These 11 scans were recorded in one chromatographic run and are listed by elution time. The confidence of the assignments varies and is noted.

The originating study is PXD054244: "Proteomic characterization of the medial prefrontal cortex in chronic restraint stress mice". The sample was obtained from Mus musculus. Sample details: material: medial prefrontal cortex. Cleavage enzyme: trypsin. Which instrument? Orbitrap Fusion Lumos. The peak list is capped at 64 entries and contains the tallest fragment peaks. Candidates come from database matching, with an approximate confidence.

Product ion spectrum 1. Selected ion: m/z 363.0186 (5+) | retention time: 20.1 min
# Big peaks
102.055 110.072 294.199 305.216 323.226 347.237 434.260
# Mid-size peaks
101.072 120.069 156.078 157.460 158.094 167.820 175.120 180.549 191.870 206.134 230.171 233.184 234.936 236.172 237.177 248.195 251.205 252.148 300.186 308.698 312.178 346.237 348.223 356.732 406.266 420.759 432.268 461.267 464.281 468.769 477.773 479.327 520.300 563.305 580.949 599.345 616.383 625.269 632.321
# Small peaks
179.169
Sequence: unidentified
Measured neutral mass: 1810.057 Da

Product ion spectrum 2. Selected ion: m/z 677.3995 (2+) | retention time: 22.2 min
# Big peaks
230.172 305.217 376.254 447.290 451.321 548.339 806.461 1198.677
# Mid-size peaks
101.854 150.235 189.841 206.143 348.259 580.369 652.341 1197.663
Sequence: [TMTpro]-AATPEEK[TMTpro] (0.80); another sequence or form (0.20)
Measured neutral mass: 1352.784 Da
Assignments: y4 (806.461), b3 (548.339), b1 (376.254), y1 (451.321), b2 (447.290), tag ion (305.217), y2 (580.369), a1 (348.259)

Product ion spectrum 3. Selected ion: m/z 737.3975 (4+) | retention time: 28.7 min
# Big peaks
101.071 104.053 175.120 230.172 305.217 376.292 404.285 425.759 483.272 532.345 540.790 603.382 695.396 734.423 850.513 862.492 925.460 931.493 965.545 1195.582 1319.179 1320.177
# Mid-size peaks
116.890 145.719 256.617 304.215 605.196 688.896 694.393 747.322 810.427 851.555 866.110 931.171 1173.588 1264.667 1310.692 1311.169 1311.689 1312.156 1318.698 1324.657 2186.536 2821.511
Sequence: none found
Measured neutral mass: 2945.561 Da

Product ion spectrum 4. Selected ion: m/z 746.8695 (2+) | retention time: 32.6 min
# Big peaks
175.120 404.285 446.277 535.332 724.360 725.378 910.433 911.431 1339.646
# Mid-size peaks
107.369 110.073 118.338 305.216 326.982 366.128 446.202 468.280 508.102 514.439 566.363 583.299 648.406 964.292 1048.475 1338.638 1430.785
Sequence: none found
Measured neutral mass: 1491.724 Da

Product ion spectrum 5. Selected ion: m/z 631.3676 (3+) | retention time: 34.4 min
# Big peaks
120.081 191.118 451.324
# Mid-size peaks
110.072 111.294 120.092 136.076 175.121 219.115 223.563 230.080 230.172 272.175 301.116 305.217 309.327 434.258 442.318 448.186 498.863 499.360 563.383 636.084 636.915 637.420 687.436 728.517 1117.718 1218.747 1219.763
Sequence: unidentified
Measured neutral mass: 1891.081 Da

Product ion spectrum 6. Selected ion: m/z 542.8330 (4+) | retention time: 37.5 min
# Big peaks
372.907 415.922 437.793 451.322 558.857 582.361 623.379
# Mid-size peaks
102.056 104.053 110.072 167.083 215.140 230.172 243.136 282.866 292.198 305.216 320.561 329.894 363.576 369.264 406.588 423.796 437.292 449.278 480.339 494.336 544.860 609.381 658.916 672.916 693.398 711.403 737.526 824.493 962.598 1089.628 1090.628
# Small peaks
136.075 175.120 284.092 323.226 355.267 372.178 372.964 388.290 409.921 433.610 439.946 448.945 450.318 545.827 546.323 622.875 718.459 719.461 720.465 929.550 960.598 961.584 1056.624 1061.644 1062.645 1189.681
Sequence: [TMTpro]-K[TMTpro]HLEEVLEMK[TMTpro] (0.95)
Formula: C79[13C]21H169N17[15N]6O26S; Measured neutral mass: 2167.303 Da
Assignments: b2++ (437.793), b5++ (623.379), y1 (451.322), b5+++ (415.922), b4+++ (372.907), y2 (582.361), b4++ (558.857), y3 (711.403), b1++ (369.264), b3++ (494.336), b2+++ (292.198), b6++ (672.916), Imm-H (110.072), b3+++ (329.894), Imm-E (102.056), Imm-M (104.053), internal LE (243.136), internal LE-CO (215.140), tag ion (305.216), y4 (824.493), y3-H2O (693.398), b6+++ iso1 (449.278), b1 (737.526), b6+++ (448.945), internal LEE (372.178)

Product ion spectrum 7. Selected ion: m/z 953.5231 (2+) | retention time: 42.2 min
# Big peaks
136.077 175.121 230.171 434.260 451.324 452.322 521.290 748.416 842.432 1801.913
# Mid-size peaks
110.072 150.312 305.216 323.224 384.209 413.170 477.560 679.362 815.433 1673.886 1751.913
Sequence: [TMTpro]-ESTGYLEELEK[TMTpro] (0.90)
Formula: C72[13C]14H138N14[15N]4O29; Measured neutral mass: 1905.032 Da
Assignments: b2 (521.290), y1 (451.324), b1 (434.260), b5 (842.432), Imm-Y (136.077), tag ion (305.216), b4 (679.362)

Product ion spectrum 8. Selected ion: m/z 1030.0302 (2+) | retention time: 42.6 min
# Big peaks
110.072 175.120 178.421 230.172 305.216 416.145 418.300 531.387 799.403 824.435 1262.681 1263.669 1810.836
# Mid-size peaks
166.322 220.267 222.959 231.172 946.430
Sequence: not identified
Measured neutral mass: 2058.046 Da

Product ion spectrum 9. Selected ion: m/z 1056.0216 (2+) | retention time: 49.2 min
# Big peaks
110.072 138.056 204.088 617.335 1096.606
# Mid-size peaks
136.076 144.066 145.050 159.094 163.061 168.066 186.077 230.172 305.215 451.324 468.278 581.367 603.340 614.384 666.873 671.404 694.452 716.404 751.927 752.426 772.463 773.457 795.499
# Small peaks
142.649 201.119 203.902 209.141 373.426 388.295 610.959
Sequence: unidentified
Measured neutral mass: 2110.029 Da

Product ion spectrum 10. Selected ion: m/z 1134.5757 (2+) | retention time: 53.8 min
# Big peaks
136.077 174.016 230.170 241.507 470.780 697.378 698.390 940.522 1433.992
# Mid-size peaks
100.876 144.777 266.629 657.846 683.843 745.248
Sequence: unknown
Measured neutral mass: 2267.137 Da

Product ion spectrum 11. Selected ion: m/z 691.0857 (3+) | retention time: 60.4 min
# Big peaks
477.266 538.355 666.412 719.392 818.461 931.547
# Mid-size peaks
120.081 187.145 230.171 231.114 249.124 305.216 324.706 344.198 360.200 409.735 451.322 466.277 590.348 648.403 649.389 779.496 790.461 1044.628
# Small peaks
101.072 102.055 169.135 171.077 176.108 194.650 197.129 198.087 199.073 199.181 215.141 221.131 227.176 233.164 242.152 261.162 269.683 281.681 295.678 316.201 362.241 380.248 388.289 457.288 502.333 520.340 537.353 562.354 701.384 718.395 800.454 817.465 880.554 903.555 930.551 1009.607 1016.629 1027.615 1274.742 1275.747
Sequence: unassigned
Measured neutral mass: 2070.235 Da